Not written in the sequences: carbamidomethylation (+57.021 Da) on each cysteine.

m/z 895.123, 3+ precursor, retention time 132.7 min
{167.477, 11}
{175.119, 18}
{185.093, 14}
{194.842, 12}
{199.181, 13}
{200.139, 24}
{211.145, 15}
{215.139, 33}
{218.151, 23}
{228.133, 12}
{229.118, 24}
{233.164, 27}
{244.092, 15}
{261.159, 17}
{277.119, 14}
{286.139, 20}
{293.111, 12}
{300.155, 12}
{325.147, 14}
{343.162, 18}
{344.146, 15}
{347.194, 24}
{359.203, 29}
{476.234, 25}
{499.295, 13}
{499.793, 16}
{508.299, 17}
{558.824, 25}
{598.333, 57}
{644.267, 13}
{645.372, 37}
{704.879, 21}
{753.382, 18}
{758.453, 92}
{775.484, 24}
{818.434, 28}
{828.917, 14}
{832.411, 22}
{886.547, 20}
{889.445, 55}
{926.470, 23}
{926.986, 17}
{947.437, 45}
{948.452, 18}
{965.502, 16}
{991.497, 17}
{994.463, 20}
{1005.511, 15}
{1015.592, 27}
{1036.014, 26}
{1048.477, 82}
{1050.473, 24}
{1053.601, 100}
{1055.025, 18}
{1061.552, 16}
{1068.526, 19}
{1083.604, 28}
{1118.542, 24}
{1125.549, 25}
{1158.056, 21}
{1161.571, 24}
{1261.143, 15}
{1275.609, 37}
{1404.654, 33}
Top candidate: RVFELLKETYENLTDEQVEEAK
Estimated confidence: high, 99%
Modified residues: none
Matched intensity: 54%
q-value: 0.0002
Taxon: Aquifex aeolicus
Observed mass: 2682.347 Da
Order not fixed by the main ion series: R1-L5, E16-Q17, A21-K22
Matched peaks:
{167.477, 11} <?>
{175.119, 18} <?>
{185.093, 14} <?>
{194.842, 12} <?>
{199.181, 13} <?>
{200.139, 24} <y2-H2O>
{211.145, 15} <?>
{215.139, 33} <int LT>
{218.151, 23} <y2>
{228.133, 12} <int NL>
{229.118, 24} <int VE>
{233.164, 27} <?>
{244.092, 15} <int EN>
{261.159, 17} <?>
{277.119, 14} <int FE>
{286.139, 20} <?>
{293.111, 12} <int YE>
{300.155, 12} <?>
{325.147, 14} <?>
{343.162, 18} <?>
{344.146, 15} <?>
{347.194, 24} <y3>
{359.203, 29} <?>
{476.234, 25} <y4>
{499.295, 13} <b8-H2O^2>
{499.793, 16} <b8-NH3^2>
{508.299, 17} <b8^2>
{558.824, 25} <b9^2>
{598.333, 57} <?>
{644.267, 13} <?>
{645.372, 37} <b5>
{704.879, 21} <b11^2>
{753.382, 18} <b12-NH3^2>
{758.453, 92} <b6>
{775.484, 24} <?>
{818.434, 28} <b13^2>
{828.917, 14} <?>
{832.411, 22} <y7>
{886.547, 20} <b7>
{889.445, 55} <precursor-NH3^3>
{926.470, 23} <b15^2>
{926.986, 17} <?>
{947.437, 45} <y8>
{948.452, 18} <?>
{965.502, 16} <?>
{991.497, 17} <?>
{994.463, 20} <?>
{1005.511, 15} <?>
{1015.592, 27} <b8>
{1036.014, 26} <?>
{1048.477, 82} <y9>
{1050.473, 24} <?>
{1053.601, 100} <?>
{1055.025, 18} <b17^2>
{1061.552, 16} <?>
{1068.526, 19} <?>
{1083.604, 28} <?>
{1118.542, 24} <?>
{1125.549, 25} <?>
{1158.056, 21} <?>
{1161.571, 24} <y10>
{1261.143, 15} <?>
{1275.609, 37} <y11>
{1404.654, 33} <y12>

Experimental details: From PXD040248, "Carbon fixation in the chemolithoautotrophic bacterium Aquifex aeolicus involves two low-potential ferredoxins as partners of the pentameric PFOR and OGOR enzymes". Sample origin: Aquifex aeolicus. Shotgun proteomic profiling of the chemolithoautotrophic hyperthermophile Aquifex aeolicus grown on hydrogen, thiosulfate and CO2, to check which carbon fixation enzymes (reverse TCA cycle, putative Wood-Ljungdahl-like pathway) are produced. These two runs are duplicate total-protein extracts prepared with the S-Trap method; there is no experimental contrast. Cells lysed, total soluble and membrane proteins solubilised in 5% SDS, trypsin digested on S-Trap micro columns; nano-LC C18 (EASY-spray) on Q Exactive Plus, top-10 data-dependent acquisition, Proteome Discoverer/Sequest search. Experimental condition: strain: VF5; material: cells; medium: SME mineral medium with H2/CO2 and thiosulfate; time: late exponential phase; extract: soluble fraction. The protease used was trypsin. Fragmentation used: HCD.